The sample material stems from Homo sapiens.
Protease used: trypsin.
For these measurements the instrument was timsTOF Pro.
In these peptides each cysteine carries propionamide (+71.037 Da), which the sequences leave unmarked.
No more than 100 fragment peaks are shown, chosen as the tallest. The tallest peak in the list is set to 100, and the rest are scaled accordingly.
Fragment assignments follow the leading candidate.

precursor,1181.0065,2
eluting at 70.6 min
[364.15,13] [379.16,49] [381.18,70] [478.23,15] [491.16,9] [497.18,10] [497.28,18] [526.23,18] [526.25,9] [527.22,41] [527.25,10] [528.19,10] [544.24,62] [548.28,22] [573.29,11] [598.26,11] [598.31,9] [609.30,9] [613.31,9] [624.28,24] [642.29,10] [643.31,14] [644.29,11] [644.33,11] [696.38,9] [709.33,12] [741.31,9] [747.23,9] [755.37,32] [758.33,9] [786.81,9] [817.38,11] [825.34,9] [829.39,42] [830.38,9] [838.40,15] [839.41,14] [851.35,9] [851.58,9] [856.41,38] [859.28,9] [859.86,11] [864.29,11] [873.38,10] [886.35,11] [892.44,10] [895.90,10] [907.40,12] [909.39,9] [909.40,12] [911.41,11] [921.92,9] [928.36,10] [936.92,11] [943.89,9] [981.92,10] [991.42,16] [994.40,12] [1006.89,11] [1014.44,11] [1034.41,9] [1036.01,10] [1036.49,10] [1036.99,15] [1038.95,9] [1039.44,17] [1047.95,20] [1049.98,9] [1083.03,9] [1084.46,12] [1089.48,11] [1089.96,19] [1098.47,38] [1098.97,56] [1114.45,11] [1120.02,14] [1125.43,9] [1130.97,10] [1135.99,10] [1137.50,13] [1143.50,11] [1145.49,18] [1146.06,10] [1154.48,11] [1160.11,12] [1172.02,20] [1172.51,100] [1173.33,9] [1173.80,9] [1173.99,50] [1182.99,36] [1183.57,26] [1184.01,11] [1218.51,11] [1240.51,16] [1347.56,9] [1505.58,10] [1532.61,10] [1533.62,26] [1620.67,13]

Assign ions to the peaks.
y3 at 381.18 | y4 at 544.24 | y5 at 643.31 | y6 at 829.39 | y12 at 1505.58 | y19^2 at 1137.50 | b6 at 642.29 | b7 at 755.37 | b8 at 856.41 | b14 at 1532.61 | b15^2 at 859.86 | b16^2 at 909.39 | b18^2 at 1047.95 | b19^2 at 1098.47 | y3-NH3 at 364.15 | y4-H2O at 526.23 | y4-NH3 at 527.22 | b6-H2O at 624.28 | b8-H2O at 838.40 | b15-NH3^2 at 851.35 | b17-H2O^2 at 981.92 | b18-H2O^2 at 1038.95 | b18-NH3^2 at 1039.44 | b19-H2O^2 at 1089.48 | b19-NH3^2 at 1089.96 | prec-H2O^2 at 1172.02 | prec-NH3^2 at 1172.51 | YNT internal at 379.16 | VYNT internal at 478.23 | b19^2 13C at 1098.97

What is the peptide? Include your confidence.
SHSTQTLTCNSDGEWVYNTF (secure)

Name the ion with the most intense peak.
The peak at m/z 1172.51 is the ion prec-NH3^2, which here means the whole peptide after loss of ammonia.

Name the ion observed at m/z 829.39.
m/z 829.39 corresponds to y6, i.e. the last 6 residues (WVYNTF), charge 1+.